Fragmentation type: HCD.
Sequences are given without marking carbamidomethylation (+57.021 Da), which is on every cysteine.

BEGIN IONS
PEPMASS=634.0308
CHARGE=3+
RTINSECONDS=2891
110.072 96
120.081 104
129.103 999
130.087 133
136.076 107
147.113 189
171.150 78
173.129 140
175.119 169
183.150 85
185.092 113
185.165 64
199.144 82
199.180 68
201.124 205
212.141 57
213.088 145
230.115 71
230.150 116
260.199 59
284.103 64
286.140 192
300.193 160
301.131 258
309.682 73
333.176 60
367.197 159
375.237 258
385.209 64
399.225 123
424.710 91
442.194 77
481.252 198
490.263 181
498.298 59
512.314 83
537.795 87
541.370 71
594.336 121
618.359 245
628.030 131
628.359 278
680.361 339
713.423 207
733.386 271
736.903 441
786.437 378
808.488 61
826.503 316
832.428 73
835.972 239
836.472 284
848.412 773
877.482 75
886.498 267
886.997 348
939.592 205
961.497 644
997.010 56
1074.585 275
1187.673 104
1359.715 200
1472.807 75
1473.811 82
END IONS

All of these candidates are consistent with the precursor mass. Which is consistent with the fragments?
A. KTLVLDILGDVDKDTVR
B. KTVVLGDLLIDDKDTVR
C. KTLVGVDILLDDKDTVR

B fits best.

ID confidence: 99%
Peak identities: y1 = 175.12; y3 = 375.24; y4 = 490.26; y5 = 618.36; y5++ = 309.68; y6 = 733.39; y6++ = 367.20; y7 = 848.41; y7++ = 424.71; y8 = 961.50; y8++ = 481.25; y9 = 1074.59; y9++ = 537.80; y10 = 1187.67; y10++ = 594.34; y12 = 1359.72; y12++ = 680.36; y13 = 1472.81; y13++ = 736.90; y14++ = 786.44; y15++ = 835.97; y16++ = 886.50; b2 = 230.15; b5 = 541.37; b7 = 713.42; b8 = 826.50; b9 = 939.59; y16-H2O++ = 877.48; b2-H2O = 212.14; b8-H2O = 808.49; p-H2O+++ = 628.03; p-NH3+++ = 628.36; int(VV-CO) = 171.15; int(TV-CO) = 173.13; int(VV) = 199.14; int(TV) = 201.12; int(LGD) = 286.14; int(TVV) = 300.19; int(VLGD) = 385.21; int(LGDL) = 399.23; y15++ iso1 = 836.47; y16++ iso1 = 887.00; y13 iso1 = 1473.81